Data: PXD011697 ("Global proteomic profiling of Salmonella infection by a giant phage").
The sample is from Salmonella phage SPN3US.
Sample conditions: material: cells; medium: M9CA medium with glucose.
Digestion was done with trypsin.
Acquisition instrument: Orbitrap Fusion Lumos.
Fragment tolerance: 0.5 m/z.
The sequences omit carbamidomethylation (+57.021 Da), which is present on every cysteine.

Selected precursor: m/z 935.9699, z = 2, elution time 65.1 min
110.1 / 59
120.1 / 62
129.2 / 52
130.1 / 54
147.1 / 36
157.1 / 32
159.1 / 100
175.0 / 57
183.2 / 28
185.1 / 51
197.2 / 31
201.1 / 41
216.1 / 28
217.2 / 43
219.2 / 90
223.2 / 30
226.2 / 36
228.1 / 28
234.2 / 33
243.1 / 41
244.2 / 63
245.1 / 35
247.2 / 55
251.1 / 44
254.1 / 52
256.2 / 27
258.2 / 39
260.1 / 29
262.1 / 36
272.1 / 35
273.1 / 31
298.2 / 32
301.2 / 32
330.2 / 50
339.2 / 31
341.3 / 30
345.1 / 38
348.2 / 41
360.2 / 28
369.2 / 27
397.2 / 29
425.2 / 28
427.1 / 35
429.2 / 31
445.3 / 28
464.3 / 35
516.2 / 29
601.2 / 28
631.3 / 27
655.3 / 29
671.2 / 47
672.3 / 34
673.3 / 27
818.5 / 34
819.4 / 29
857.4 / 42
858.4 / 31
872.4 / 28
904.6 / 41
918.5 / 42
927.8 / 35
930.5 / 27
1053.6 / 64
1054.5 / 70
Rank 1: FVTDLNQPVSVYM[Dioxidation]TPK
How sure: 90%
Theoretical neutral mass: 1869.9183 Da; Error: +3.7 ppm; Explained intensity: 23%; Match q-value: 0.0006; Order taken from the database: F1-V2, D4-Q7, P8-V9, S10-V11, Y12-M13
Annotated peaks: 147.1: y1+ | 244.2: y2+ | 345.1: y3+ | 671.2: y5+ | 857.4: y7+ | 1053.6: y9+ | 247.2: b2+ | 348.2: b3+ | 818.5: b7+ | 330.2: b3-H2O+ | 445.3: b4-H2O+ | 219.2: a2+